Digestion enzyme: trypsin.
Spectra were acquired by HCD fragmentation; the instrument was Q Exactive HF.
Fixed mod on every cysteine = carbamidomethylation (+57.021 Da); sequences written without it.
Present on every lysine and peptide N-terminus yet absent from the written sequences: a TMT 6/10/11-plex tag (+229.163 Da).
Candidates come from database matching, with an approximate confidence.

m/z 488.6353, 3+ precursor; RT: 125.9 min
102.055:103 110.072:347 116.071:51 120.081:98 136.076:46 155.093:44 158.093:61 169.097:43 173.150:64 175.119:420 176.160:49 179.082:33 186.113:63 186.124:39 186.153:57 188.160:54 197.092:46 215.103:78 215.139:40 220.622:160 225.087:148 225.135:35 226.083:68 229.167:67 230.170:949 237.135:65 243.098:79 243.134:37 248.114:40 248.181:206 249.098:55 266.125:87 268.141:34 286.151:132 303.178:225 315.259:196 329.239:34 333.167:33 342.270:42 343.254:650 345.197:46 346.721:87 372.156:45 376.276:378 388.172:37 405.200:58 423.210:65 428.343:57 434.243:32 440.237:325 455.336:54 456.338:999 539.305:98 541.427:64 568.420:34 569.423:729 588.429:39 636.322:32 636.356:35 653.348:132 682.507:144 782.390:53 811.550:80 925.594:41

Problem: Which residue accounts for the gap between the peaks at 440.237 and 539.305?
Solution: The peaks are 99.068 apart, matching valine (V) with residue mass 99.068.

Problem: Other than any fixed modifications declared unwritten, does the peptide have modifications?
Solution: No reportable modification.

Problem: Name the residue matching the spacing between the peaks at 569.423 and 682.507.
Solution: The spacing comes out at 113.084. That corresponds to leucine or isoleucine (L/I), residue mass 113.084.

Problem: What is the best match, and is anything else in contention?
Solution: ILLLENVHQR [confident]

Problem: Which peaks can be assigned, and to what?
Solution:
ion	m/z
y(1)	175.119
y(2)	303.178
y(3)	440.237
y(3)(2+)	220.622
y(4)	539.305
y(5)	653.348
y(6)	782.390
b(1)	343.254
b(2)	456.338
b(3)	569.423
b(4)	682.507
b(5)	811.550
b(6)	925.594
y(1)-NH3	158.093
y(2)-NH3	286.151
y(3)-NH3	423.210
y(5)-NH3	636.322
a(1)	315.259
a(2)	428.343
a(3)	541.427
internal-LE-CO	215.139
internal-VH	237.135
internal-LE	243.134
internal-HQ	266.125
imm(E)	102.055
imm(H)	110.072
whole tag	230.170

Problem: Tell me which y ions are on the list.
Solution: y1, y2, y3, y4, y5 and y6.

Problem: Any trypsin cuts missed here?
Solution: It has none.

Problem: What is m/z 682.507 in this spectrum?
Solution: m/z 682.507 corresponds to b(4), i.e. the first 4 residues (ILLL), charge 1+.

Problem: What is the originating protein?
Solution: 2-oxoglutarate reductase (EMIHUDRAFT_420632, R1D8F9), residues 17 to 26.